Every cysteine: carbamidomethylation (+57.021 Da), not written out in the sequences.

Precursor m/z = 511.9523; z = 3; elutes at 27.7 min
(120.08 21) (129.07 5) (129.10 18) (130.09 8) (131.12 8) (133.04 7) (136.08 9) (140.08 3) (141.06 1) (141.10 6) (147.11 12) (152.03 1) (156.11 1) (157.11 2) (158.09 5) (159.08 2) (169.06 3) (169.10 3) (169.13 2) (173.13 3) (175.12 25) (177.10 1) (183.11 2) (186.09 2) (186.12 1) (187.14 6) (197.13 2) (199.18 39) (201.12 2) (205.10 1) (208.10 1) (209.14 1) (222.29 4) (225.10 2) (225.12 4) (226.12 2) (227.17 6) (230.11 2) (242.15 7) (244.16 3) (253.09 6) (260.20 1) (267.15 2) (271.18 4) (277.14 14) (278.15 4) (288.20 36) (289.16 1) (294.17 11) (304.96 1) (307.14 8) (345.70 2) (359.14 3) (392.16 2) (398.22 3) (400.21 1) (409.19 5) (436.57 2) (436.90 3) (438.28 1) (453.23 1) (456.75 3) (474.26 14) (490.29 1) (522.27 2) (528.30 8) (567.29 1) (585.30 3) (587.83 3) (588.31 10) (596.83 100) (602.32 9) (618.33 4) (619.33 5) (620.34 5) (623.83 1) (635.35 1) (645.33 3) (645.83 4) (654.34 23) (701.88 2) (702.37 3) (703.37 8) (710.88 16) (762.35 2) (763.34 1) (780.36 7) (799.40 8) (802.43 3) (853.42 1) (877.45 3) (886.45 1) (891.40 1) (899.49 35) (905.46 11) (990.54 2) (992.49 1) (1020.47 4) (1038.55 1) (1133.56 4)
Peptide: LLDHRPVTQGEIR
Certainty: firm
Monoisotopic mass: 1532.8423 Da
Explained intensity: 61%
Bonds covered: 11 of 12
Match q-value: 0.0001
Protein match: Biogenesis of lysosome-related organelles complex 1 subunit 5 (Bloc1s5, Q8R015)
Taxon: Mus musculus
Precursor neutral mass: 1532.835 Da
Stretches of unproven order: G10-E11
Explained peaks: [(596.83, "y(10)^2"), (199.18, "a(2)"), (288.20, "y(2)"), (899.49, "y(8)"), (175.12, "y(1)"), (654.34, "y(11)^2"), (710.88, "y(12)^2"), (474.26, "y(4)"), (294.17, "int(HR)"), (588.31, "y(10)-17^2"), (602.32, "y(5)"), (703.37, "y(6)"), (528.30, "y(9)^2"), (253.09, "int(DH)"), (227.17, "b(2)"), (158.09, "y(1)-17"), (271.18, "y(2)-17"), (645.83, "y(11)-17^2"), (585.30, "y(5)-17"), (398.22, "y(10)^3"), (802.43, "y(7)"), (587.83, "y(10)-18^2"), (702.37, "y(12)-17^2"), (645.33, "y(11)-18^2"), (173.13, "int(VT-28)"), (225.10, "int(DH-28)"), (169.13, "int(PV-28)"), (186.09, "int(QG)"), (197.13, "int(PV)"), (436.57, "y(11)^3"), (157.11, "y(1)-18"), (230.11, "int(TQ)"), (201.12, "int(VT)"), (183.11, "int(VT-18)"), (701.88, "y(12)-18^2"), (623.83, "b(11)^2"), (490.29, "int(HRPV)"), (635.35, "b(5)")]

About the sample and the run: Sample from Mus musculus. The sample: material: male germ cells; fraction: fraction 3. Enzyme used for proteolysis: trypsin. Spectra were acquired by HCD fragmentation; the instrument was Q Exactive HF.